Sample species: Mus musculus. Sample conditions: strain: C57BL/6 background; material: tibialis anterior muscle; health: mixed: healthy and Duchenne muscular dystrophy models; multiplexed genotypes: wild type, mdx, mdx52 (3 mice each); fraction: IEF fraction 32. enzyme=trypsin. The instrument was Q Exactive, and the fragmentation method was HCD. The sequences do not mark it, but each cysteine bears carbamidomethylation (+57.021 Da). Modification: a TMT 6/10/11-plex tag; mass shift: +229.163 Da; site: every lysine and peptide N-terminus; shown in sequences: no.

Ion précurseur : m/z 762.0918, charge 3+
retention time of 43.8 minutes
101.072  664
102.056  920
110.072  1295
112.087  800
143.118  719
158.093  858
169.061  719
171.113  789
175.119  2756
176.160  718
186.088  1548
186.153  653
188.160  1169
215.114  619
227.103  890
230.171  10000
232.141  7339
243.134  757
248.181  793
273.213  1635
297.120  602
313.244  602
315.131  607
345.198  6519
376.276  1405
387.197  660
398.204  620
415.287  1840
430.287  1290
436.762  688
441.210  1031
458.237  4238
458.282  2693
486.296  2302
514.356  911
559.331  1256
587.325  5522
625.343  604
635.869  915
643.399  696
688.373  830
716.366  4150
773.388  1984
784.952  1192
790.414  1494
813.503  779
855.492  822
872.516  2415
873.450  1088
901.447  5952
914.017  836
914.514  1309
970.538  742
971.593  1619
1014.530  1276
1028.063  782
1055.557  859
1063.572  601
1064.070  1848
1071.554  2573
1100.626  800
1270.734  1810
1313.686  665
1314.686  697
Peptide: DLEEGQLGLEVGKPEGR
Reliability: 99%
Molecular formula: C93[13C]8H168N24[15N]2O33 | Theoretical neutral mass: 2283.2476 Da | Explained intensity: 84% | Cleavages seen: 14 of 16 | Protein match: Chondroitin sulfate proteoglycan 4 (Cspg4, Q8VHY0) | Protein positions: 2122-2138
Ions assigned:
imm Q: 101.072
imm E: 102.056
imm R-NH3: 112.087
int. LG-CO: 143.118
y1-NH3: 158.093
int. LG: 171.113
y1: 175.119
int. GQ: 186.088
y2-NH3: 215.114
int. PE: 227.103
cleaved tag: 230.171
y2: 232.141
int. LE: 243.134
int. EGQ-H2O: 297.120
int. EGQ: 315.131
b1: 345.198
int. GK: 415.287
a2: 430.287
y6^2: 436.762
y4-NH3: 441.210
y4: 458.237
b2: 458.282
y7^2: 486.296
int. VGK: 514.356
a3: 559.331
b3: 587.325
y10^2: 635.869
int. EVGK: 643.399
a4: 688.373
b4: 716.366
b5: 773.388
y13^2: 784.952
y6-NH3: 855.492
y6: 872.516
a6: 873.450
b6: 901.447
b13^2: 914.017
b13^2 iso1: 914.514
y16^2: 970.538
y7: 971.593
b7: 1014.530
b8: 1071.554
y8: 1100.626
y10: 1270.734
b10: 1313.686
b10 iso1: 1314.686